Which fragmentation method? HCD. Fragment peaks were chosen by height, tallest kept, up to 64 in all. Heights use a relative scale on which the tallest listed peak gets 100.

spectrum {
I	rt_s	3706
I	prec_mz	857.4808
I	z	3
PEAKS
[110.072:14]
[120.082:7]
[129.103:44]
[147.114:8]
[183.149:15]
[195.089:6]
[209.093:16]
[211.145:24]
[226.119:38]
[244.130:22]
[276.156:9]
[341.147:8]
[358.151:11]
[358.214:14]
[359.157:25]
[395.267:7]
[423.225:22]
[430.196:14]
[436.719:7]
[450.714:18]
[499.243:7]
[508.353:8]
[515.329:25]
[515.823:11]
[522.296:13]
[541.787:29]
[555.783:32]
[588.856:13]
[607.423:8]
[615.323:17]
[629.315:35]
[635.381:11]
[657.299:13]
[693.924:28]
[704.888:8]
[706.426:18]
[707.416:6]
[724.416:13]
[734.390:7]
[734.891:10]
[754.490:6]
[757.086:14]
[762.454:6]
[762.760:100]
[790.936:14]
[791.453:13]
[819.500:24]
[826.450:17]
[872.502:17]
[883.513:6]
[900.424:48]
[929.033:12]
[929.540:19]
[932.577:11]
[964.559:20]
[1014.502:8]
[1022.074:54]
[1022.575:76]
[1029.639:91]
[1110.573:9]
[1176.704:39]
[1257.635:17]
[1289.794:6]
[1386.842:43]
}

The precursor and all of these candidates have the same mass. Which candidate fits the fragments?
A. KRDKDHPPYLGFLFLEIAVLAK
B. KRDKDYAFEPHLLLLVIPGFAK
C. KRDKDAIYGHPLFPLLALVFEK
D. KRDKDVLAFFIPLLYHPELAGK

Candidate C.

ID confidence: 90%
Fragment assignments: {"110.072": "imm. H", "120.082": "imm. F", "129.103": "y(1)-H2O", "147.114": "y(1)", "276.156": "y(2)", "358.151": "internal YGH", "358.214": "internal PLF", "359.157": "internal DKD", "395.267": "internal PLLA", "423.225": "y(3)", "430.196": "internal DKDA", "508.353": "internal PLLAL", "515.329": "y(9)^2", "522.296": "y(4)", "588.856": "y(10)^2", "607.423": "internal PLLALV", "635.381": "y(5)", "693.924": "y(12)^2", "724.416": "y(19)^3", "762.454": "y(13)^2", "762.760": "y(20)^3", "819.500": "y(7)", "872.502": "y(15)^2", "929.033": "y(16)^2", "929.540": "y(16)^2+i", "932.577": "y(8)", "964.559": "y(17)^2", "1022.074": "y(18)^2", "1022.575": "y(18)^2+i", "1029.639": "y(9)", "1176.704": "y(10)", "1289.794": "y(11)", "1386.842": "y(12)"}